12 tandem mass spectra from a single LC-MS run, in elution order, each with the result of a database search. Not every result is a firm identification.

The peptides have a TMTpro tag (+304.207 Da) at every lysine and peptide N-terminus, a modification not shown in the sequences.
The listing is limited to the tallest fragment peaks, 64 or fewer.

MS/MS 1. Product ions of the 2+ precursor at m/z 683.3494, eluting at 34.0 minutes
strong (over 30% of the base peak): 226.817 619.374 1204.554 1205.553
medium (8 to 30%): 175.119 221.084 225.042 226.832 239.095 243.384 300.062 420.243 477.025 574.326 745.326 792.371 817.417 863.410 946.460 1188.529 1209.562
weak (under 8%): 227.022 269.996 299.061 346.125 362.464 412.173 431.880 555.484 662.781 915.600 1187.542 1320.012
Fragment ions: 175.119 y1; 574.326 y5; 817.417 y7; 946.460 y8; 420.243 b1; 792.371 b4; 863.410 b5
Peptide candidates:
  DENEAQSLR (0.85)
Observed mass: 1364.684 Da

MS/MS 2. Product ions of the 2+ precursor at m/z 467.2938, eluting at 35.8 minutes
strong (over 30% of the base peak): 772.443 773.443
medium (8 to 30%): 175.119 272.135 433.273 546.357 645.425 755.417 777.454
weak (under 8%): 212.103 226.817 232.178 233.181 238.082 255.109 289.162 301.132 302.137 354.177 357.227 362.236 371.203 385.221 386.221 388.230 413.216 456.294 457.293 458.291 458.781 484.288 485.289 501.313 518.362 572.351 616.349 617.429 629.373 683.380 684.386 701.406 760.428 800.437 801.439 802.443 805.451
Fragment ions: none made
Peptide candidates: not identified
Observed mass: 932.573 Da

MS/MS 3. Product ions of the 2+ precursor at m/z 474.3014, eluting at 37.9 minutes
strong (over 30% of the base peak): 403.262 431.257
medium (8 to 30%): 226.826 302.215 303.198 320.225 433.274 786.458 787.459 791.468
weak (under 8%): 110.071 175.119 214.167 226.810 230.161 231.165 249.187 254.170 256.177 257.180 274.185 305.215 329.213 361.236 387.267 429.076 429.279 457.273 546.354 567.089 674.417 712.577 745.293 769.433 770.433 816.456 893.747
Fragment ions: 175.119 y1; 274.185 y2; 387.267 y3; 433.274 b2; 674.417 b5; 256.177 y2-H2O; 305.215 tag ion
Peptide candidates:
  AGAGLVR (0.20)
  AGAGIVR (0.20)
Observed mass: 946.588 Da

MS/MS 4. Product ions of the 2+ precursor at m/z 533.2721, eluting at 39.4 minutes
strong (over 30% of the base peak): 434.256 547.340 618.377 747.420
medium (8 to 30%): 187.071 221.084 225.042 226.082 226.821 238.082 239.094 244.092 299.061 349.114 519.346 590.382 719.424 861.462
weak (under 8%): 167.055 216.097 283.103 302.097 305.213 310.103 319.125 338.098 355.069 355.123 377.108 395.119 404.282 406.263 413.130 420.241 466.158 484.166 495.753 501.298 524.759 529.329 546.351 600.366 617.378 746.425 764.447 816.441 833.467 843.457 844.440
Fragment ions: 319.125 y3; 434.256 b1; 547.340 b2; 618.377 b3; 747.420 b4; 861.462 b5; 187.071 y2-H2O; 302.097 y3-NH3; 529.329 b2-H2O; 600.366 b3-H2O; 843.457 b5-H2O; 844.440 b5-NH3; 406.263 a1; 519.346 a2; 590.382 a3; 719.424 a4; 833.467 a5; 524.759 parent-NH3(2+); 216.097 internal EN-CO; 226.082 internal EN-H2O; 244.092 internal EN; 305.213 tag ion
Peptide candidates:
  ELAENEG (0.65)
Observed mass: 1064.530 Da

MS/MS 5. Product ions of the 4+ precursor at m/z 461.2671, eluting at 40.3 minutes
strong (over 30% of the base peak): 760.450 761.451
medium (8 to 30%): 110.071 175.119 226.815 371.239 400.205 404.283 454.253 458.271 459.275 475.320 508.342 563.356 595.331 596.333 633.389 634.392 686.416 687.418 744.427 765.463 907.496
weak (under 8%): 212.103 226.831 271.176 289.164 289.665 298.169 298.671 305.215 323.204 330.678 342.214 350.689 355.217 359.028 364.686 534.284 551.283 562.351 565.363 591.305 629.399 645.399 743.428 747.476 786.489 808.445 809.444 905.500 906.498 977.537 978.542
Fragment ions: 508.342 y2; 645.399 y3; 323.204 y3(2+); 534.284 b2; 591.305 b3; 364.686 b4(2+); 400.205 b5(2+); 110.071 immonium H; 305.215 tag ion
Peptide candidates:
  NDGHAIATIHGK (0.75)
Observed mass: 1841.039 Da
Probable second peptide in the scan: VAPGGVHSPVR, charge 3, m/z 460.61; its peaks: 175.119 y1; 371.239 y3; 458.271 y4; 475.320 b2; 595.331 y5; 686.416 b5; 808.445 y8; 905.500 y9

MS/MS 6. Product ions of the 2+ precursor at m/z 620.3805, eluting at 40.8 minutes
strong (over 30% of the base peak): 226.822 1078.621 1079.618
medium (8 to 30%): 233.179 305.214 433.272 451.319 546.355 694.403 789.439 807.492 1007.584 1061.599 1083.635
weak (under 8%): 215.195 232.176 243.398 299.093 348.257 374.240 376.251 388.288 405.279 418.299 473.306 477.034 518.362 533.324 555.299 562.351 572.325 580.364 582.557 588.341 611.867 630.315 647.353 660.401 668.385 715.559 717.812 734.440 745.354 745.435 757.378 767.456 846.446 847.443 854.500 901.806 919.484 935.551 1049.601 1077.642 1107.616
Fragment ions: none made
Peptide candidates: unidentified
Observed mass: 1238.746 Da

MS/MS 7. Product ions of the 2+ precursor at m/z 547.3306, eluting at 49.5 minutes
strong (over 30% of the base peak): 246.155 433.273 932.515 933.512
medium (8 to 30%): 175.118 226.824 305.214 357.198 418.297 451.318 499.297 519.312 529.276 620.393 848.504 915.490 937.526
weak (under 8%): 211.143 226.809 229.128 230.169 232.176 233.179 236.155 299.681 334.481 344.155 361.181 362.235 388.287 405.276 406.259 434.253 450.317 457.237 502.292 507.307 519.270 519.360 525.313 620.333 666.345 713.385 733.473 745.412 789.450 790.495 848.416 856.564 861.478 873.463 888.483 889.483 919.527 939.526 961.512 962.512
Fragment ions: 175.118 y1; 246.155 y2; 361.181 y3; 406.259 b1; 507.307 b2; 620.393 b3; 733.473 b4; 848.504 b5; 919.527 b6; 229.128 y2-NH3; 344.155 y3-NH3; 457.237 y4-NH3; 305.214 tag ion
Peptide candidates:
  TTLIDAR (0.85)
Observed mass: 1092.647 Da

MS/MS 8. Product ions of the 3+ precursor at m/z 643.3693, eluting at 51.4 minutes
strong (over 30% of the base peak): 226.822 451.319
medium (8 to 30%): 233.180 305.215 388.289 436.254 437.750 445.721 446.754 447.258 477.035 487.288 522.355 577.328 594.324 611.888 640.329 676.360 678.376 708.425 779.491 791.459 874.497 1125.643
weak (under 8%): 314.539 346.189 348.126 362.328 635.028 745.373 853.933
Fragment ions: 451.319 y1; 522.355 y2; 708.425 y4; 577.328 b3; 678.376 b4; 791.459 b5; 874.497 b6-H2O; 305.215 tag ion
Peptide candidates:
  TGNTITVTGAGEAK (0.90)
Observed mass: 1927.086 Da

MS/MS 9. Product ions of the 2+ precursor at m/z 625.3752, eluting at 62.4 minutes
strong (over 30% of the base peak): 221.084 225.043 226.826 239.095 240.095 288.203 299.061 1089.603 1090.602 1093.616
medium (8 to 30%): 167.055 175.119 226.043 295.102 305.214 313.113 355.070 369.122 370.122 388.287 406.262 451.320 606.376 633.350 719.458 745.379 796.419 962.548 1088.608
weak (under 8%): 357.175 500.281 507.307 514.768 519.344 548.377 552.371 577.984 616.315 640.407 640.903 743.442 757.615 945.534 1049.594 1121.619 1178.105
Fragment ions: 175.119 y1; 288.203 y2; 743.442 y6; 406.262 b1; 507.307 b2; 606.376 b3; 719.458 b4; 962.548 b6; 305.214 tag ion
Peptide candidates:
  TTVLQDLR (0.75)
Observed mass: 1248.736 Da

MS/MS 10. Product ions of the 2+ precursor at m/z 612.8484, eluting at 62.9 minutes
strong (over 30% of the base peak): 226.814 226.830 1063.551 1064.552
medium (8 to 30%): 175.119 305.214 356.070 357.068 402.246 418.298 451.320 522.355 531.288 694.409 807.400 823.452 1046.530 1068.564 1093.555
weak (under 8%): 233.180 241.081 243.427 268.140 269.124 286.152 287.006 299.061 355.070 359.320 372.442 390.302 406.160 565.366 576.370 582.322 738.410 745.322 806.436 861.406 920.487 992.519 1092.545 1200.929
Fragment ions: 175.119 y1; 402.246 y3; 531.288 y4; 807.400 y6; 418.298 b1; 565.366 b2; 694.409 b3; 823.452 b4; 286.152 y2-NH3; 390.302 a1; 406.160 internal FEE; 305.214 tag ion
Peptide candidates:
  LFEEVQR (0.60)
Observed mass: 1223.682 Da

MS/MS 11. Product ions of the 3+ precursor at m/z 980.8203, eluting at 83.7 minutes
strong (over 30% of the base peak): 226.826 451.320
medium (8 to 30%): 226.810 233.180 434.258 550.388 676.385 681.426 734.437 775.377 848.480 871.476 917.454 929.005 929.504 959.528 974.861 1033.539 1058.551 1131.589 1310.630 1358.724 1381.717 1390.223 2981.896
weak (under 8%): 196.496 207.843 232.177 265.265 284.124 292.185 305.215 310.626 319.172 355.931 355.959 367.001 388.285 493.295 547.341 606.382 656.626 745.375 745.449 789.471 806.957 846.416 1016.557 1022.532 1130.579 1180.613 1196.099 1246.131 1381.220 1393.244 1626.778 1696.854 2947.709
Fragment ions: 319.172 y3; 775.377 y7; 846.416 y8; 917.454 y9; 1310.630 y12; 493.295 b2; 606.382 b3; 734.437 b4; 848.480 b5; 1016.557 b7; 1131.589 b8; 305.215 tag ion
Peptide candidates:
  STLQNPADPESSVMYVAAPIMDGSR (0.90)
Observed mass: 2939.439 Da

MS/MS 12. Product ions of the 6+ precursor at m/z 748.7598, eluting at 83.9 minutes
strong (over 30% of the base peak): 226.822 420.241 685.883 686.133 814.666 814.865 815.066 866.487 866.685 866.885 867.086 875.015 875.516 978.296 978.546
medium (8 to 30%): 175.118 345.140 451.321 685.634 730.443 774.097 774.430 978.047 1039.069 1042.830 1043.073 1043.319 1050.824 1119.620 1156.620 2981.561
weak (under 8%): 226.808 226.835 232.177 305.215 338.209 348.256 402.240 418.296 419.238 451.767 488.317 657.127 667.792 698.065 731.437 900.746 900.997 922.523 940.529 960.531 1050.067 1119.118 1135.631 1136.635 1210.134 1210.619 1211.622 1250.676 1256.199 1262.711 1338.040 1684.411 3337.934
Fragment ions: 175.118 y1; 488.317 y4; 730.443 y6; 1156.620 y10; 875.015 y15(2+); 1119.118 y19(2+); 420.241 b1; 338.209 b3(2+); 402.240 b4(2+); 900.997 b10-H2O(2+); 305.215 tag ion; 875.516 y15(2+)+i; 1119.620 y19(2+)+i
Peptide candidates:
  DVRQPEVKEEKPEFDPILLRPVDDLELTVR (0.90)
Observed mass: 4486.515 Da

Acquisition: Cleaved with trypsin. Spectrometer: Orbitrap Fusion Lumos.